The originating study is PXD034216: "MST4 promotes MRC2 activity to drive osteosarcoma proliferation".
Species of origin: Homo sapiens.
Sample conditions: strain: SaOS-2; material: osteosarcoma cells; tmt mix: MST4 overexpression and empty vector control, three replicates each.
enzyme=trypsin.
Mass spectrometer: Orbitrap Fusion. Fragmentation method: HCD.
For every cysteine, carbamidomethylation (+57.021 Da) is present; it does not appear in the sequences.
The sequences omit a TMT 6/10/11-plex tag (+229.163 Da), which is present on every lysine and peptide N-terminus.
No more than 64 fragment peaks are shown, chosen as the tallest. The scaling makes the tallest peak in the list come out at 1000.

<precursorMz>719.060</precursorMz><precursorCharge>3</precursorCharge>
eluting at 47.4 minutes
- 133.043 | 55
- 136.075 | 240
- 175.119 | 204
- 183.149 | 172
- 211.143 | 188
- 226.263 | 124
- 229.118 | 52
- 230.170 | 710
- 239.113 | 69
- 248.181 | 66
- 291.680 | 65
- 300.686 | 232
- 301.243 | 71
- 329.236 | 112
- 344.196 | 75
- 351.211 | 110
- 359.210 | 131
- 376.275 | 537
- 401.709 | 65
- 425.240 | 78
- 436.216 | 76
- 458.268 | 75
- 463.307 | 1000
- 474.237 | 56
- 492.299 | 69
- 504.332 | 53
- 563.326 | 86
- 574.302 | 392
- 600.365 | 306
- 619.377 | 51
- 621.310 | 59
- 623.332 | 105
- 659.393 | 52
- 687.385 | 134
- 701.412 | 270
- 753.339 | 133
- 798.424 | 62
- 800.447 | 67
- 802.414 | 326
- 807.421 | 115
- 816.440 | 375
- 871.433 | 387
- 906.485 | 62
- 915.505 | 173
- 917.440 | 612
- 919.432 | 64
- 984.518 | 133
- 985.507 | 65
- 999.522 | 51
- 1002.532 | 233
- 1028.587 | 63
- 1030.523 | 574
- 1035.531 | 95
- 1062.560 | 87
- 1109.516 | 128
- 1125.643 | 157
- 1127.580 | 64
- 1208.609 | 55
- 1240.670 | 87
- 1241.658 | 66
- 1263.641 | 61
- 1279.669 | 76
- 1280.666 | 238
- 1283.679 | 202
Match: ETNLDS[Formyl]LPLVDTHSK
Posterior probability: 0.90
Mods: formylation on S6
Calculated mass: 2154.1574 Da
Matched intensity: 67%
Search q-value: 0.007
Source protein: Vimentin (VIM, P08670)
Residues: 425-439
Precursor neutral mass: 2154.158 Da
Ions assigned:
| m/z | ion |
|---|---|
| 463.307 | y2 |
| 230.170 | whole tag |
| 917.440 | b6 |
| 1030.523 | b7 |
| 376.275 | y1 |
| 574.302 | b3 |
| 816.440 | y5 |
| 802.414 | b5 |
| 600.365 | y3 |
| 701.412 | y4 |
| 1002.532 | a7 |
| 300.686 | y3++ |
| 211.143 | internal LP |
| 915.505 | y6 |
| 183.149 | internal LP-CO |
| 1125.643 | y8 |
| 687.385 | b4 |
| 359.210 | b1 |
| 351.211 | y4++ |
| 1240.670 | b9 |
| 563.326 | y8++ |
| 425.240 | internal PLVD |
| 239.113 | internal TH |
| 291.680 | y3-H2O++ |
| 1127.580 | b8 |
| 1028.587 | y7 |
| 798.424 | y5-H2O |
| 659.393 | a4 |
| 229.118 | internal LD |